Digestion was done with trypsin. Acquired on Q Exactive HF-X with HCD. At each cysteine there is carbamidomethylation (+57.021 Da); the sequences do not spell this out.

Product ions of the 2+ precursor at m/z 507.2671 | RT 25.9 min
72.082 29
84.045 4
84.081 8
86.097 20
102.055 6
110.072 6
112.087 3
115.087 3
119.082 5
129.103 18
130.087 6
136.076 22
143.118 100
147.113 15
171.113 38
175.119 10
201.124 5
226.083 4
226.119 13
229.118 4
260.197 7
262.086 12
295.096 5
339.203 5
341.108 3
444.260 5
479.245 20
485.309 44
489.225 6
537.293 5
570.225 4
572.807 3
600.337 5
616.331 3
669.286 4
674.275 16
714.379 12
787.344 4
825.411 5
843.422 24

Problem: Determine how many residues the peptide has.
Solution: The peptide is 9 residues long.

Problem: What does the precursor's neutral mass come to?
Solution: 1012.520 Da, where the mass equals 2 times (m/z − 1.00728).

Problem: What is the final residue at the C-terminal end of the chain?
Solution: The residue is lysine (K).

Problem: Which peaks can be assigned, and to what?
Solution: 147.113 y1 +K, 260.197 y2 +L, 485.309 y4 +PQ, 600.337 y5 +D, 714.379 y6 +N, 843.422 y7 +E, 171.113 b2 +AV, 129.103 y1-18, 130.087 y1-17, 825.411 y7-18, 143.118 a2, 201.124 internal VE-28, 226.119 internal PQ, 229.118 internal VE, 339.203 internal PQL, 72.082 immonium V, 84.045 immonium E-18, 84.081 immonium K-17, 86.097 immonium L/I, 102.055 immonium E

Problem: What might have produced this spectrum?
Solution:
1) AVENDPQLK	0.99

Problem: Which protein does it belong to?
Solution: Uncharacterized protein (Esi_0079_0022, D7G6Q8), residues 129 to 137.

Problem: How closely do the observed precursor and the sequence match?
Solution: We calculate m/z 507.2667, so the error is +0.7 ppm.